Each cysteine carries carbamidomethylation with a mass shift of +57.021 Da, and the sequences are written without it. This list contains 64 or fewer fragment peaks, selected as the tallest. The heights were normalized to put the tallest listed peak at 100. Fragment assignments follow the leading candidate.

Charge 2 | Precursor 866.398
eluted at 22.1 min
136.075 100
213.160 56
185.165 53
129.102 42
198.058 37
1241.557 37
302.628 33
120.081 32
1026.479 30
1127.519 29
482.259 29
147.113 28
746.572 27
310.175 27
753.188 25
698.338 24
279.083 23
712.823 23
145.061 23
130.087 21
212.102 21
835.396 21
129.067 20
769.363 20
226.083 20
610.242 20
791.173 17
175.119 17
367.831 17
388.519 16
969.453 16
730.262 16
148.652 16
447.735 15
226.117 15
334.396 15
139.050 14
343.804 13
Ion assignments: y1 147.113; y2 310.175; y4 482.259; y6 698.338; y7 769.363; y9 969.453; y10 1026.479; y11 1127.519; y12 1241.557; b2 213.160; y1-H2O 129.102; y1-NH3 130.087; a2 185.165; internal GA 129.067; internal MM[Oxidation] 279.083; Y immonium 136.075
Best candidate: VLMM[Oxidation]NTGAEASETAYK
Confidence in the match: fair
Alternative assignments: VLM[Oxidation]MNTGAEASETAYK [speculative]
Localization is not certain.
From protein: Ornithine aminotransferase (OAT, Q6LFH8)
Protein's organism: Plasmodium falciparum
Neutral mass: 1730.781 Da

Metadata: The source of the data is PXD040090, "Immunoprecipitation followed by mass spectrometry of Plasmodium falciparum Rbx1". The sample derives from Plasmodium falciparum 3D7. Recorded for this sample: genotype: episomal PfRbx1-myc expression; treatment: Myc-Trap immunoprecipitation; extract: anti-Myc immunoprecipitate eluate. Enzyme used for proteolysis: trypsin. Instrument used: Q Exactive HF. Fragmentation used: HCD.